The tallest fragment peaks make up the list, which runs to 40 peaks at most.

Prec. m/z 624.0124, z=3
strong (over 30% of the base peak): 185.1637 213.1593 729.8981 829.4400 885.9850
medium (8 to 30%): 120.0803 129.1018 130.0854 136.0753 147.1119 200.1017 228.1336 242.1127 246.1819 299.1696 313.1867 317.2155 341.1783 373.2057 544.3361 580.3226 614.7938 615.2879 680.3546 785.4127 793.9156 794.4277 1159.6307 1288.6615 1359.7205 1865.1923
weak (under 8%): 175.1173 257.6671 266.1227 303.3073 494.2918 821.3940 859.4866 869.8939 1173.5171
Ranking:
1. VLAQVAEGDKTDVNIAVK (prob. 99%)
Mass error: -2.9 ppm
Intensity explained: 78%
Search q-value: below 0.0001
Source protein: Aldehyde dehydrogenase domain-containing protein (alh-1, Q20780)
Residues: 57-74
Observed mass: 1869.015 Da
Stretches of unproven order: G8-D9, T11-V13, N14-I15
Annotation:
a2 185.1637
y16²⁺ 829.4400
b2 213.1593
y17²⁺ 885.9850
y14²⁺ 729.8981
int AQ 200.1017
y1 147.1119
y15²⁺ 793.9156
y13²⁺ 680.3546
y1-H2O 129.1018
int LAQ 313.1867
int AQV 299.1696
y1-NH3 130.0854
y15-NH3²⁺ 785.4127
y11 1159.6307
y13 1359.7205
y2 246.1819
y5 544.3361
int QV 228.1336
y11²⁺ 580.3226
y3 317.2155
y12 1288.6615
y8 859.4866
y9²⁺ 494.2918

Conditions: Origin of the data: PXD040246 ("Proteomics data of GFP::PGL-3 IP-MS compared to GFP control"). Derived from Caenorhabditis elegans. Recorded for this sample: material: embryos; treatment: heat stress (26 °C); extract: GFP-Trap immunoprecipitation. Proteolytic enzyme: trypsin. Acquired on Orbitrap Exploris 480 with HCD.